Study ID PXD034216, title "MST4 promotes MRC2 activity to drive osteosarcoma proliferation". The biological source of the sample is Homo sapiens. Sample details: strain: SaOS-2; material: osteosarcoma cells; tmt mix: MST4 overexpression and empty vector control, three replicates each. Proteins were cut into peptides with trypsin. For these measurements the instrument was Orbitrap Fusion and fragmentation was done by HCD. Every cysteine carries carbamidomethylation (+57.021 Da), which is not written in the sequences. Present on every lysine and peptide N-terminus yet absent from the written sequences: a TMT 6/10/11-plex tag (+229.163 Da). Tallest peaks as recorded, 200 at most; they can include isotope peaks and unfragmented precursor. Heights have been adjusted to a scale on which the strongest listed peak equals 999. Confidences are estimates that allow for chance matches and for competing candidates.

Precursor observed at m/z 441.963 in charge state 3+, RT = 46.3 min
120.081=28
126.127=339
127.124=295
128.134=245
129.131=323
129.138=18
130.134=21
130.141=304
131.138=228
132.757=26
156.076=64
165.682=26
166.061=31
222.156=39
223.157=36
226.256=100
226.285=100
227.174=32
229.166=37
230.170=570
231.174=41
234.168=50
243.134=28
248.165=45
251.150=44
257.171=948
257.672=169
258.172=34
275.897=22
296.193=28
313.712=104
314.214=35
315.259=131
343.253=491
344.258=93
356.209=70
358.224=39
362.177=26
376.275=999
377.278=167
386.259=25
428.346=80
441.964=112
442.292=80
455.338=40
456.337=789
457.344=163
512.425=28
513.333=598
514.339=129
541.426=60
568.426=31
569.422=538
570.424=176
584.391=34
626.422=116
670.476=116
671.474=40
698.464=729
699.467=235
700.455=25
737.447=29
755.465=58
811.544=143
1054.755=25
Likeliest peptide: IIIELHK, almost certain, 99%
PTMs: only the fixed ones
Formula: C57[13C]8H112N12[15N]2O14
Calculated mass: 1322.8692 Da
Cleavages seen: 6 of 6
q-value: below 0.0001
Taxon: Homo sapiens
Precursor neutral mass: 1322.867 Da
Annotation:
m/z 126.127: reporter
m/z 127.124: reporter
m/z 128.134: reporter
m/z 129.131: reporter
m/z 129.138: reporter
m/z 130.134: reporter
m/z 130.141: reporter
m/z 131.138: reporter
m/z 223.157: LH-CO internal
m/z 227.174: II internal
m/z 230.170: tag ion
m/z 231.174: tag ion isotope
m/z 243.134: IE internal
m/z 251.150: LH internal
m/z 257.171: y2^2+
m/z 257.672: y2^2+ isotope
m/z 258.172: y2^2+ 2nd isotope
m/z 313.712: y3^2+
m/z 314.214: y3^2+ isotope
m/z 315.259: a1
m/z 343.253: b1
m/z 344.258: b1 isotope
m/z 376.275: y1
m/z 377.278: y1 isotope
m/z 428.346: a2
m/z 441.964: precursor^3+
m/z 456.337: b2
m/z 457.344: b2 isotope
m/z 513.333: y2
m/z 514.339: y2 isotope
m/z 541.426: a3
m/z 569.422: b3
m/z 570.424: b3 isotope
m/z 626.422: y3
m/z 698.464: b4
m/z 699.467: b4 isotope
m/z 737.447: y4-H2O
m/z 755.465: y4
m/z 811.544: b5